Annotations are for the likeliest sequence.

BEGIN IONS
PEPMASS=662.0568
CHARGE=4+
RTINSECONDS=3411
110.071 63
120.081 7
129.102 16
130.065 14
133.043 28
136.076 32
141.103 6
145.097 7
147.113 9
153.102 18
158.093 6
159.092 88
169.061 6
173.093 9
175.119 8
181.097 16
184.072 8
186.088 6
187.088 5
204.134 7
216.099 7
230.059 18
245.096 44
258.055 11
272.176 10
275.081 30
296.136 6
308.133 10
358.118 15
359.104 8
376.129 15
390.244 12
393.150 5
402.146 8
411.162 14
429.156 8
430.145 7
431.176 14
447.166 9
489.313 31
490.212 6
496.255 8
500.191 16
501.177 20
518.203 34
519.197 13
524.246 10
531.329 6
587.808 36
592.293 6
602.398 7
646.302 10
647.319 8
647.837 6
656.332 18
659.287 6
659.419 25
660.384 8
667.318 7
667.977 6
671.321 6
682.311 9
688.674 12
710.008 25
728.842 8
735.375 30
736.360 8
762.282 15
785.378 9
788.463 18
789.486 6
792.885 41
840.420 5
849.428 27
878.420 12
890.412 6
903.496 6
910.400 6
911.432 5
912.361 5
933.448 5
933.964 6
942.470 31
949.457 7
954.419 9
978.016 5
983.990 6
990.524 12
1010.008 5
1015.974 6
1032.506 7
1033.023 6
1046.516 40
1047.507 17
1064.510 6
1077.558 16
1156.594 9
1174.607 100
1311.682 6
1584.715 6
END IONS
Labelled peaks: 147.11 is y1, 390.24 is y3, 489.31 is y4, 602.40 is y5, 659.42 is y6, 788.46 is y7, 903.50 is y8, 990.52 is y9, 1077.56 is y10, 1174.61 is y11, 587.81 is y11++, 656.33 is y12++, 735.38 is y14++, 792.89 is y15++, 849.43 is y16++, 942.47 is y17++, 1015.97 is y18++, 1064.51 is y19++, 710.01 is y19+++, 275.08 is b2, 376.13 is b3, 447.17 is b4, 518.20 is b5, 129.10 is y1-H2O, 1156.59 is y11-H2O, 840.42 is y16-H2O++, 933.96 is y17-NH3++, 983.99 is y18-CH4SO++, 1032.51 is y19-CH4SO++, 258.06 is b2-NH3, 358.12 is b3-H2O, 359.10 is b3-NH3, 429.16 is b4-H2O, 430.15 is b4-NH3, 500.19 is b5-H2O, 501.18 is b5-NH3, 133.04 is a1, 490.21 is a5, 145.10 is int(TA-CO), 173.09 is int(TA), 216.10 is int(NT), 245.10 is int(PM(+15.99)), 296.14 is int(GTH), 411.16 is int(N(+0.98)GTH), 431.18 is int(PM(+15.99)W), 659.29 is int(PM(+15.99)WLN(+0.98)), 110.07 is immonium H, 159.09 is immonium W
Proposed peptide: C(+57.02)NTAAPM(+15.99)WLN(+0.98)GTHPSSDEGIVSRK
Posterior probability: 0.95
Precursor mass error: -1.1 ppm
Intensity explained: 66%
Cleavages seen: 20 of 23
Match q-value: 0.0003
Protein's organism: Homo sapiens
Order not fixed by the main ion series: C1-N2, G11-T12, S22-R23

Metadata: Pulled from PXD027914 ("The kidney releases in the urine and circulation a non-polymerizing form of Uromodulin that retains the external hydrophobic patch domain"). Sampled organism(s): Homo sapiens. The sample was digested using trypsin. Dissociation method: HCD.